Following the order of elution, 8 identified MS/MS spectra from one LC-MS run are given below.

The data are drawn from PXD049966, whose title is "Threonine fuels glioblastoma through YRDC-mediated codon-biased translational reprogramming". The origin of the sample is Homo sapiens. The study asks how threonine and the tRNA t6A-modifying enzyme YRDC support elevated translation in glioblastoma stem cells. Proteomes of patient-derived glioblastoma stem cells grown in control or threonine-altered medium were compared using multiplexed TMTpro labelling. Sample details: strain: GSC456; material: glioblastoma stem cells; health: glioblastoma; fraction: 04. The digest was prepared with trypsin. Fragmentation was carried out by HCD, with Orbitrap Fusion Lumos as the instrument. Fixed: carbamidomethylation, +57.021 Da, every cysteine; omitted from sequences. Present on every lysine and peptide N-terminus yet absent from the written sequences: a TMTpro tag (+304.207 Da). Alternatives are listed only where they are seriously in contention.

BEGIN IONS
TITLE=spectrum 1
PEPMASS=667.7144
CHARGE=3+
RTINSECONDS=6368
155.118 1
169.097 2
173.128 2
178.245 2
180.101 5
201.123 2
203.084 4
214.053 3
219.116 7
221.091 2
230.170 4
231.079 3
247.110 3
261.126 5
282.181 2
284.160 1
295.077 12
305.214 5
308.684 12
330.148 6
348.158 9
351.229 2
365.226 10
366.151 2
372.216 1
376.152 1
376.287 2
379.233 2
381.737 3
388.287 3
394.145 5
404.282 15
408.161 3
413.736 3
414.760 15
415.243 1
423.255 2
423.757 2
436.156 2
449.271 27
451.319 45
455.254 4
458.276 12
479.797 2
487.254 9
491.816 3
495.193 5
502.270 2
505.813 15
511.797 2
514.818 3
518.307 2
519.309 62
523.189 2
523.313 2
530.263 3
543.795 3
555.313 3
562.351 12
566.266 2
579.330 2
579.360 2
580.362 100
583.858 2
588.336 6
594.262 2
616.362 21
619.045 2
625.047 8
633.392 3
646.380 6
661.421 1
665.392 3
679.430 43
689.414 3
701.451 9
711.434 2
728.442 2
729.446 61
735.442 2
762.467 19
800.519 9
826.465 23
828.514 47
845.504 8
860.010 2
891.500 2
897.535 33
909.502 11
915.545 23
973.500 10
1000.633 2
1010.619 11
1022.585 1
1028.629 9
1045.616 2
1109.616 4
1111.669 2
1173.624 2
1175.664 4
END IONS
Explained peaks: y1 = 451.319, y2 = 580.362, y3 = 679.430, y4 = 826.465, y4++ = 413.736, y5 = 973.500, y5++ = 487.254, y6++ = 543.795, y7 = 1173.624, b1 = 404.282, b2 = 519.309, b3 = 616.362, b4 = 729.446, b5 = 828.514, b6 = 915.545, b7 = 1028.629, b8 = 1175.664, y2-H2O = 562.351, y3-H2O = 661.421, y4-CH4SO = 762.467, y4-CH4SO++ = 381.737, y5-CH4SO = 909.502, y5-CH4SO++ = 455.254, y6-CH4SO = 1022.585, y6-CH4SO++ = 511.797, y7-CH4SO = 1109.616, b4-H2O = 711.434, b6-H2O = 897.535, b7-H2O = 1010.619, b8-CH4SO = 1111.669, a1 = 376.287, a4 = 701.451, a5 = 800.519, a7 = 1000.633, p-CH4SO+++ = 646.380, SL-CO internal = 173.128, SL internal = 201.123, M[+15.9949]V-CO internal = 219.116, M[+15.9949]V internal = 247.110, LM[+15.9949] internal = 261.126, M[+15.9949]M[+15.9949] internal = 295.077, SLM[+15.9949]-H2O internal = 330.148, SLM[+15.9949] internal = 348.158, M[+15.9949]VE internal = 376.152, M[+15.9949]M[+15.9949]V internal = 394.145, LM[+15.9949]M[+15.9949] internal = 408.161, SLM[+15.9949]M[+15.9949] internal = 495.193, M[+15.9949]M[+15.9949]VE internal = 523.189, cleaved tag = 305.214
First choice: VDPLVSLM[+15.9949]M[+15.9949]VEK
ID confidence: 0.99

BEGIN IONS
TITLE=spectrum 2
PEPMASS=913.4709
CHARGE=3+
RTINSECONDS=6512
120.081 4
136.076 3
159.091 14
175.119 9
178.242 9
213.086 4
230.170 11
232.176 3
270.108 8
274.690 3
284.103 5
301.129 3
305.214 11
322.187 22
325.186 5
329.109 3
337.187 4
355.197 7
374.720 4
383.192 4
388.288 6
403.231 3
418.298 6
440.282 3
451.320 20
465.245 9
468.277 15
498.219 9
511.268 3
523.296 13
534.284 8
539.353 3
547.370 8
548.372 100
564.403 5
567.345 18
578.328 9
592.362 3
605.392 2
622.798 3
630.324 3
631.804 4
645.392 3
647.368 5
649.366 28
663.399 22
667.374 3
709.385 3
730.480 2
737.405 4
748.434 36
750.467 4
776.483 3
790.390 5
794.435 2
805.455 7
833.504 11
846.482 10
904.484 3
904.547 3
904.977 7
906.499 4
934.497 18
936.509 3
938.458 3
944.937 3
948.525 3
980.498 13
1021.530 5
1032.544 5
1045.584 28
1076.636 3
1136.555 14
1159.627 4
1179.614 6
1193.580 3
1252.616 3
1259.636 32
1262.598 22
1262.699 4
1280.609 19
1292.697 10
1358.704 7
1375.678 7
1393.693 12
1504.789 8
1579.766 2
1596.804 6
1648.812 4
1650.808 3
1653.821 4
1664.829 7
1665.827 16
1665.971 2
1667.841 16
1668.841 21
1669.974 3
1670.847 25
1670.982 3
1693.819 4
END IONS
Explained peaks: y1 = 451.320, y2 = 548.372, y2++ = 274.690, y3 = 663.399, y4 = 776.483, y5 = 833.504, y6 = 948.525, y7 = 1045.584, y7++ = 523.296, y8 = 1159.627, b1 = 465.245, b2 = 578.328, b3 = 649.366, b4 = 748.434, b5 = 805.455, b6 = 934.497, b7 = 1021.530, b8 = 1136.555, b9 = 1193.580, b10 = 1280.609, b11 = 1393.693, b12 = 1579.766, b13 = 1693.819, y3-H2O = 645.392, b10-H2O = 1262.598, b11-H2O = 1375.678, a6 = 906.499, a10 = 1252.616, a13 = 1665.827, PD internal = 213.086, PDG internal = 270.108, WN internal = 301.129, PDGI internal = 383.192, PDGID internal = 498.219, IWNP internal = 511.268, Imm-W = 159.091, cleaved tag = 305.214
First choice: CIAVGESDGSIWNPDGIDPK
ID confidence: 0.99

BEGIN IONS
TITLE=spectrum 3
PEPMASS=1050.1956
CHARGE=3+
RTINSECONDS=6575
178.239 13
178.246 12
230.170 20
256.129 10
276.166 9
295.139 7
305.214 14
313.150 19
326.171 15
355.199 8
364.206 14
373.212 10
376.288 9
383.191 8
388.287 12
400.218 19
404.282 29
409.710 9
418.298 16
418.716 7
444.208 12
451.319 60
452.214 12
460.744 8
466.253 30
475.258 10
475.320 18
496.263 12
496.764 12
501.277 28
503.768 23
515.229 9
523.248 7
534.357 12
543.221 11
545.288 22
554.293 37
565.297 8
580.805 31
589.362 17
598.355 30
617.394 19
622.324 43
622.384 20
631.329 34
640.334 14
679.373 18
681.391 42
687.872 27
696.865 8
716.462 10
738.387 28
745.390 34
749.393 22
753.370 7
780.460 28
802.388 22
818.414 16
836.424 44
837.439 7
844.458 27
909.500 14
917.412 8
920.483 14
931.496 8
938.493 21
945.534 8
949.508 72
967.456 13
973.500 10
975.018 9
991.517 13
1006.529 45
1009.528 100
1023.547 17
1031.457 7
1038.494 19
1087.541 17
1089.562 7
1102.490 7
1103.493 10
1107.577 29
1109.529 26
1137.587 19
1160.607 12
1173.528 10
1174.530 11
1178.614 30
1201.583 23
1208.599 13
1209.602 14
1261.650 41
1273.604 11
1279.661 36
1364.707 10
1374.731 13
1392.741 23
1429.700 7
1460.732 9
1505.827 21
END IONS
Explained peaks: y2 = 276.166, y4 = 501.277, y7 = 802.388, y8 = 917.412, y9 = 1031.457, y10 = 1102.490, y11 = 1173.528, b3 = 679.373, b5 = 837.439, b6 = 938.493, b7 = 1009.528, y7-CH4SO = 738.387, y9-CH4SO = 967.456, y10-CH4SO = 1038.494, y11-CH4SO = 1109.529, y12-CH4SO = 1208.599, b6-H2O = 920.483, b7-CH4SO = 945.534, b7-H2O = 991.517, b8-NH3 = 1089.562, cleaved tag = 305.214, y11 isotope = 1174.530, y12-CH4SO isotope = 1209.602
First choice: NM[+15.9949]ITGTAPLDGCILVVAANDGPM[+15.9949]PQTR
ID confidence: 0.90
Apparently also in the isolation window: VANCSLGTATIISENLNNEVM[+15.9949]M[+15.9949]K (3+, m/z 1050.54): y1 = 451.319, b2 = 475.320, b3 = 589.362, y2 = 598.355, y3 = 745.390, b4 = 749.393, b5 = 836.424, y4 = 844.458, b6 = 949.508, y5 = 973.500, b7 = 1006.529, y6 = 1087.541, b8 = 1107.577, b9 = 1178.614, y7 = 1201.583, b10 = 1279.661, b11 = 1392.741, b12 = 1505.827

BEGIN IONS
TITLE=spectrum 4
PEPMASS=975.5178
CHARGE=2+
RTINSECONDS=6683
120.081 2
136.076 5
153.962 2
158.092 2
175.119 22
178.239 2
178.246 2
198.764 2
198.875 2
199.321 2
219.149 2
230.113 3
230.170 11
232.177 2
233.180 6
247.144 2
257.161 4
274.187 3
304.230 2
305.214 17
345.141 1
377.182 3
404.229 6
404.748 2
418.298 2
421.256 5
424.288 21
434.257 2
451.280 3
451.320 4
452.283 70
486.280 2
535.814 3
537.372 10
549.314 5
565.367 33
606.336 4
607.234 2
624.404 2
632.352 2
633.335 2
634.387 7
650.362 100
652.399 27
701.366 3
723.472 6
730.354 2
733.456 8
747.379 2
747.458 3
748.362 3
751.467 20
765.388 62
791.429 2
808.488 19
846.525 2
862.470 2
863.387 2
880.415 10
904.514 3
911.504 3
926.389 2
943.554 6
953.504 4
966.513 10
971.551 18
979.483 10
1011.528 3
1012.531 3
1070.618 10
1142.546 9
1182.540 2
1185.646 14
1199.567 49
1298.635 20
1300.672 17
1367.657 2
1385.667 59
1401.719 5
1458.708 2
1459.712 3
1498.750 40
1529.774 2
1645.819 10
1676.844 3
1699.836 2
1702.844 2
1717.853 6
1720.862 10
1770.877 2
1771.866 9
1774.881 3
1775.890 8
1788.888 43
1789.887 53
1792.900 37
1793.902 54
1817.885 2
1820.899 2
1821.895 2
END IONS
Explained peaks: y1 = 175.119, y2 = 274.187, y3 = 421.256, y4 = 549.314, y5 = 650.362, y6 = 765.388, y7 = 880.415, y8 = 979.483, y9 = 1142.546, y10 = 1199.567, y11 = 1298.635, y12 = 1385.667, y13 = 1498.750, b1 = 452.283, b2 = 565.367, b3 = 652.399, b4 = 751.467, b5 = 808.488, b6 = 971.551, b7 = 1070.618, b8 = 1185.646, b9 = 1300.672, b10 = 1401.719, b11 = 1529.774, b12 = 1676.844, y1-NH3 = 158.092, y2-NH3 = 257.161, y3-NH3 = 404.229, y5-H2O = 632.352, y5-NH3 = 633.335, y6-H2O = 747.379, y6-NH3 = 748.362, y7-NH3 = 863.387, y10-NH3 = 1182.540, y12-H2O = 1367.657, b3-H2O = 634.387, b4-H2O = 733.456, a1 = 424.288, a2 = 537.372, a3 = 624.404, a4 = 723.472, a6 = 943.554, p-H2O++ = 966.513, FV-CO internal = 219.149, TQ internal = 230.113, FV internal = 247.144, DTQ internal = 345.141, TQF internal = 377.182, Imm-F = 120.081, Imm-Y = 136.076, cleaved tag = 305.214
First choice: FISVGYVDDTQFVR
ID confidence: 0.99

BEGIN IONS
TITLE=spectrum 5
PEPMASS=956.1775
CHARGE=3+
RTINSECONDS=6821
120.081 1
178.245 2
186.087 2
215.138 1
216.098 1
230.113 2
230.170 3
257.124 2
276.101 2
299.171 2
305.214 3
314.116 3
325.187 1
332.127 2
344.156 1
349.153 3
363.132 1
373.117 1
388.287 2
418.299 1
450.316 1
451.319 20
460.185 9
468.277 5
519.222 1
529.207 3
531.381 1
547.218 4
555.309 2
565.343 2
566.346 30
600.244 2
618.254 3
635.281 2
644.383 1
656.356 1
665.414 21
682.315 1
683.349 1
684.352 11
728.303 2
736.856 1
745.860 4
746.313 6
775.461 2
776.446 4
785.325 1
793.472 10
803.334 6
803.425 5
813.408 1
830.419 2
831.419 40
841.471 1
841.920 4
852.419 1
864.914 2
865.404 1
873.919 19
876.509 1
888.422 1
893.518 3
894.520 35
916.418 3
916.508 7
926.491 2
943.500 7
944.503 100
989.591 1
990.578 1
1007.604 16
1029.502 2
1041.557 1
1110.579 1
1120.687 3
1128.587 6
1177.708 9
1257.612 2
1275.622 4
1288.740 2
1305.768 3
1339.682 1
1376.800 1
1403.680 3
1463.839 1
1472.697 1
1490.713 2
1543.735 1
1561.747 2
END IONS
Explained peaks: y1 = 451.319, y2 = 566.346, y3 = 665.414, y4 = 793.472, y5 = 894.520, y6 = 1007.604, y7 = 1120.687, y8 = 1177.708, y9 = 1305.768, y10 = 1376.800, y11 = 1463.839, b1 = 468.277, b2 = 555.309, b3 = 684.352, b4 = 831.419, b5 = 944.503, b6 = 1041.557, b7 = 1128.587, b8 = 1275.622, b9 = 1403.680, b10 = 1490.713, b11 = 1561.747, y4-H2O = 775.461, y4-NH3 = 776.446, y5-H2O = 876.509, y6-H2O = 989.591, y6-NH3 = 990.578, y9-NH3 = 1288.740, y9-H2O++ = 644.383, b4-H2O = 813.408, b5-H2O = 926.491, b7-H2O = 1110.579, b8-H2O = 1257.612, b9-CH4SO = 1339.682, b10-H2O = 1472.697, b11-H2O = 1543.735, a3 = 656.356, a4 = 803.425, a5 = 916.508, QG internal = 186.087, IT internal = 215.138, QS internal = 216.098, TQ internal = 230.113, AQG internal = 257.124, M[+15.9949]Q internal = 276.101, QGL internal = 299.171, PSM[+15.9949]-H2O internal = 314.116, PSM[+15.9949] internal = 332.127, SAQG internal = 344.156, SM[+15.9949]Q internal = 363.132, PSM[+15.9949]Q internal = 460.185, PSM[+15.9949]QS internal = 547.218, PSM[+15.9949]QSA internal = 618.254, Imm-F = 120.081, cleaved tag = 305.214
First choice: YSEFLPSM[+15.9949]QSAQGLITQVDK
ID confidence: 0.99

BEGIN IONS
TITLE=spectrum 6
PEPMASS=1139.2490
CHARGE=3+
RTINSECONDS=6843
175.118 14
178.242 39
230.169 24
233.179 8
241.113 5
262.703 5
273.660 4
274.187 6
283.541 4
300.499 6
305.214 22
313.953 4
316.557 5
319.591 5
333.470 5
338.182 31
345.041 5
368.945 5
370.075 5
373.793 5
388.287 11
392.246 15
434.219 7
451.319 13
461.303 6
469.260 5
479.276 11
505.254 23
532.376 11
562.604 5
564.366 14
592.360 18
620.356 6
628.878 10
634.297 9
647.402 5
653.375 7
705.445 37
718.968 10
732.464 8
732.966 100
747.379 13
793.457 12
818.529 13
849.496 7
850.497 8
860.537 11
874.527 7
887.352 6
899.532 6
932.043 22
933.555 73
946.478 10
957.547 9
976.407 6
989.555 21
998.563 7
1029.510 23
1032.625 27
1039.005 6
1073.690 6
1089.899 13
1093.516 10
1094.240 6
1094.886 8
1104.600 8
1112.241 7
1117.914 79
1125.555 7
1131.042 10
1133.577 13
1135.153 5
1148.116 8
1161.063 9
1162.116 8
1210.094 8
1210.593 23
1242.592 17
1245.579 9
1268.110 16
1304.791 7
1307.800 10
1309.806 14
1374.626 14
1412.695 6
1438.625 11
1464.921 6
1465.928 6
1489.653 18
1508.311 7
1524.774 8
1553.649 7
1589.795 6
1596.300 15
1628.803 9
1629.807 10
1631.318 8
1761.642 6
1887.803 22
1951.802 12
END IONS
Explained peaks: y1 = 175.118, y2 = 274.187, y3 = 434.219, y4 = 505.254, y5 = 634.297, y6 = 747.379, y8 = 946.478, y9 = 1093.516, y12 = 1438.625, y13 = 1553.649, y16 = 1951.802, y16++ = 976.407, y21++ = 1412.695, b1 = 392.246, b2 = 479.276, b3 = 592.360, b4 = 705.445, b5 = 818.529, b6 = 933.555, b7 = 1032.625, b8 = 1464.921, b8++ = 732.966, b10++ = 874.527, b11++ = 932.043, b12++ = 989.555, b14++ = 1104.600, b15++ = 1162.116, y9-CH4SO = 1029.510, y11-CH4SO = 1245.579, y12-CH4SO = 1374.626, y13-CH4SO = 1489.653, y16-CH4SO = 1887.803, a3 = 564.366, p-CH4SO+++ = 1117.914, p-NH3+++ = 1133.577, VK internal = 532.376, DVK internal = 647.402, cleaved tag = 305.214, b8 isotope = 1465.928
First choice: SSILLDVKPWDDETDM[+15.9949]AQLEACVR
ID confidence: 0.99

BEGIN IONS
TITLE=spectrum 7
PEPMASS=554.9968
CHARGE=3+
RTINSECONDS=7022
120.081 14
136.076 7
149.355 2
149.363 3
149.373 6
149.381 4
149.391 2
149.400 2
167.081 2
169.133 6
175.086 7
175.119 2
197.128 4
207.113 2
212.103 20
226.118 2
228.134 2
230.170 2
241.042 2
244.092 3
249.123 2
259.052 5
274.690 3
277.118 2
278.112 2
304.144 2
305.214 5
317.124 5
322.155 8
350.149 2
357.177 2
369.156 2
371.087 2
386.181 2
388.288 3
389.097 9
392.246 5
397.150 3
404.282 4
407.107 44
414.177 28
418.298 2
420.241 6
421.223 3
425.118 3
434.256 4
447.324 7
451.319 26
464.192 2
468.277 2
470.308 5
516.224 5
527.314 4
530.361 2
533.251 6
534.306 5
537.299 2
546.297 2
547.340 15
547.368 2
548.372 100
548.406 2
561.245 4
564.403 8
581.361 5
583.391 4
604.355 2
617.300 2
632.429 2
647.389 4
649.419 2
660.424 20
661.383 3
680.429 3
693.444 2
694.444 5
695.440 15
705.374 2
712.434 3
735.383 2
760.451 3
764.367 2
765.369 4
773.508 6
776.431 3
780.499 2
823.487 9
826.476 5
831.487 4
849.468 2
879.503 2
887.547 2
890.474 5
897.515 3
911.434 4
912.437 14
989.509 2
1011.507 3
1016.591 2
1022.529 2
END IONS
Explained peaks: y1 = 175.119, y2 = 322.155, y3 = 421.223, y4 = 534.306, y5 = 647.389, y6 = 776.431, y7 = 890.474, b1 = 434.256, b2 = 547.340, b3 = 660.424, b4 = 773.508, b5 = 887.547, b6 = 1016.591, y2-H2O = 304.144, y4-CH4SO = 470.308, y5-CH4SO = 583.391, y6-CH4SO = 712.434, y7-CH4SO = 826.476, a3 = 632.429, cleaved tag = 305.214
First choice: ELIINEILVM[+15.9949]R
ID confidence: 0.90

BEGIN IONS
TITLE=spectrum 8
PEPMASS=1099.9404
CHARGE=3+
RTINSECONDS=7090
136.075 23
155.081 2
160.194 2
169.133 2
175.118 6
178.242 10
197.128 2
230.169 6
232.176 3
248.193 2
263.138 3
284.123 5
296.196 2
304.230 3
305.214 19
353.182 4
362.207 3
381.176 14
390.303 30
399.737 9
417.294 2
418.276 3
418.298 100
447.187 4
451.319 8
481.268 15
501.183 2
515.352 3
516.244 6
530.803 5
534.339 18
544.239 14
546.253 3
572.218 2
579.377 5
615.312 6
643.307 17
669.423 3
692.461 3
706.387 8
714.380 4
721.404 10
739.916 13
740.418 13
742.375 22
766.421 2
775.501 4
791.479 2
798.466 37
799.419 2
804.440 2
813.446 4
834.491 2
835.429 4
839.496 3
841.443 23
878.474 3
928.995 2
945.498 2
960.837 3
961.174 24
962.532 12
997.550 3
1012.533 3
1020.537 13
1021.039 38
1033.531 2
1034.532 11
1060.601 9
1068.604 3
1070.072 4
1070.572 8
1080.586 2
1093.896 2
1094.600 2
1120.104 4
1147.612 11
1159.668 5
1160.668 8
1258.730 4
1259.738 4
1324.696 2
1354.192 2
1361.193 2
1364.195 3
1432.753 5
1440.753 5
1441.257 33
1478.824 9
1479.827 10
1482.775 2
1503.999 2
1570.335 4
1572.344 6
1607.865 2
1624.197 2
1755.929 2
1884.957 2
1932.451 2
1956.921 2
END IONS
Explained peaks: y1 = 175.118, y4 = 534.339, y6 = 706.387, y7 = 835.429, y10 = 1478.824, y10++ = 739.916, y11 = 1607.865, y11++ = 804.440, y15++ = 1020.537, y16++ = 1070.072, y23++ = 1440.753, y23+++ = 960.837, b1 = 418.298, b2 = 515.352, b4 = 669.423, b5 = 798.466, b7 = 1060.601, b8 = 1159.668, b9 = 1258.730, a1 = 390.303, PGE internal = 284.123, VVP internal = 296.196, YVV internal = 362.207, PPGE internal = 381.176, PGEY internal = 447.187, PPGEY internal = 544.239, PGEYV internal = 546.253, PPGEYV internal = 643.307, PNKEGD internal = 945.498, Imm-Y = 136.075, cleaved tag = 305.214, y10++ isotope = 740.418, y16++ isotope = 1070.572, b9 isotope = 1259.738, y10 isotope = 1479.827
First choice: LPPGEYVVVPSTFEPNKEGDFVLR
ID confidence: 0.99